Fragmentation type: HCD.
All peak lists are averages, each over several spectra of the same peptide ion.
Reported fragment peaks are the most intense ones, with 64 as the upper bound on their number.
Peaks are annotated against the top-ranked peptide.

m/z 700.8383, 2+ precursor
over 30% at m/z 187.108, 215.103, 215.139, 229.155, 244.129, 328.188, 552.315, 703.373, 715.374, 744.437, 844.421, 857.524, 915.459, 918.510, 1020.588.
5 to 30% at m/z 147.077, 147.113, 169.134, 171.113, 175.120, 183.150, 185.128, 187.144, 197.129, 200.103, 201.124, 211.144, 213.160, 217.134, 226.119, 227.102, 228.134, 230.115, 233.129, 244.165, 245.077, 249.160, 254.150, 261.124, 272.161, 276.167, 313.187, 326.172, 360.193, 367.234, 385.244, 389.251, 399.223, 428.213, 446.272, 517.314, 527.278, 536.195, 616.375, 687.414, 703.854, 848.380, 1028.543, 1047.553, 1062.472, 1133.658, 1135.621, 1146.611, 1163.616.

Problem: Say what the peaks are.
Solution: {"175.120": "y1+", "276.167": "y2+", "389.251": "y3+", "552.315": "y4+", "715.374": "y5+", "844.421": "y6+", "915.459": "y7+", "1028.543": "y8+", "245.077": "b2+", "313.187": "internal-QLA"}

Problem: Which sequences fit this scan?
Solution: DEQLAEYYLTR
Confidence: very strong
Lower-ranked matches: none found

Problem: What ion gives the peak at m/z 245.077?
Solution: Assignment for m/z 245.077: b2+, i.e. the first 2 residues (DE), charge 1+.

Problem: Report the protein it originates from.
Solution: Oxygen-insensitive NADPH nitroreductase (nfsA, P17117), residues 193 to 203.

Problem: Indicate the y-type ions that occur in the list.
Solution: y1, y2, y3, y4, y5, y6, y7 and y8.